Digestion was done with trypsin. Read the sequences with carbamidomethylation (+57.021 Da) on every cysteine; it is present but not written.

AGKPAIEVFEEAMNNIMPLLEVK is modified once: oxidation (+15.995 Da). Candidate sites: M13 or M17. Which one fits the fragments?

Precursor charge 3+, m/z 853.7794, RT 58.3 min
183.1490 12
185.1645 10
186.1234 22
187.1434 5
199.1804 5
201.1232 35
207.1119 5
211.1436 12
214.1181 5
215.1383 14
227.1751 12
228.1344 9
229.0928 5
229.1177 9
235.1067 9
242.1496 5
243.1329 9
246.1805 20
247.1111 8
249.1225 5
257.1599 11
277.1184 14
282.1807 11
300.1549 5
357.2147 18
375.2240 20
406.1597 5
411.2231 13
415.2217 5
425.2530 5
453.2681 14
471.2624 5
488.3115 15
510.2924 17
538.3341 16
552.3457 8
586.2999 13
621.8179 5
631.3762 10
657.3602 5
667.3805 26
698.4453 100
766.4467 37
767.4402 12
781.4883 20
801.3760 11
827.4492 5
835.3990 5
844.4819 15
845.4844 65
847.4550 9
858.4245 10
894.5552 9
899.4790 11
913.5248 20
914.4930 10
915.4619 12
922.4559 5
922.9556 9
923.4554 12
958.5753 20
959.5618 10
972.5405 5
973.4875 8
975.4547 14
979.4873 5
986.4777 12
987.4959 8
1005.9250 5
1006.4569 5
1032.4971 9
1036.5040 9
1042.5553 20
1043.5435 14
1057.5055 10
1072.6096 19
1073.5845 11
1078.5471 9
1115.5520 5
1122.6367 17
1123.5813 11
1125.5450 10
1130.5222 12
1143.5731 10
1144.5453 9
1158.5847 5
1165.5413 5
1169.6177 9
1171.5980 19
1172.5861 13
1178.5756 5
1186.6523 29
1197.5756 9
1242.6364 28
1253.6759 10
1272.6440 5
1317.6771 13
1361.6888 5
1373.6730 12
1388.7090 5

The site of modification is M17; the peptide is AGKPAIEVFEEAMNNIM[+15.9949]PLLEVK. The evidence from y7 at 845.4844, y8 at 958.5753 and y10 at 1186.6523 fits M17 and not M13.

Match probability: 99%
Ion assignments: 246.1805 (y2), 375.2240 (y3), 488.3115 (y4), 698.4453 (y6), 845.4844 (y7), 958.5753 (y8), 1072.6096 (y9), 1186.6523 (y10), 1317.6771 (y11), 1388.7090 (y12), 257.1599 (b3), 425.2530 (b5), 538.3341 (b6), 667.3805 (b7), 766.4467 (b8), 913.5248 (b9), 1042.5553 (b10), 1171.5980 (b11), 586.2999 (b11++), 1242.6364 (b12), 621.8179 (b12++), 1373.6730 (b13), 801.3760 (b15++), 1036.5040 (b19++), 357.2147 (y3-H2O), 1169.6177 (y10-NH3), 1143.5731 (y20-NH3++), 922.4559 (b17-H2O++), 183.1490 (PL-CO internal), 186.1234 (GK internal), 199.1804 (LL-CO internal), 201.1232 (EV-CO internal), 211.1436 (PL internal), 215.1383 (IE-CO internal), 227.1751 (LL internal), 228.1344 (NI internal), 229.0928 (NN internal), 229.1177 (EV internal), 243.1329 (IE internal), 249.1225 (FE-CO internal), 277.1184 (FE internal), 282.1807 (PAI internal), 406.1597 (FEE internal), 411.2231 (PAIE internal), 453.2681 (PLLE internal), 471.2624 (IM[+15.9949]PL internal), 510.2924 (PAIEV internal), 657.3602 (PAIEVF internal), 922.9556 (b17-H2O++ 13C), 923.4554 (b17-H2O++ 13C2)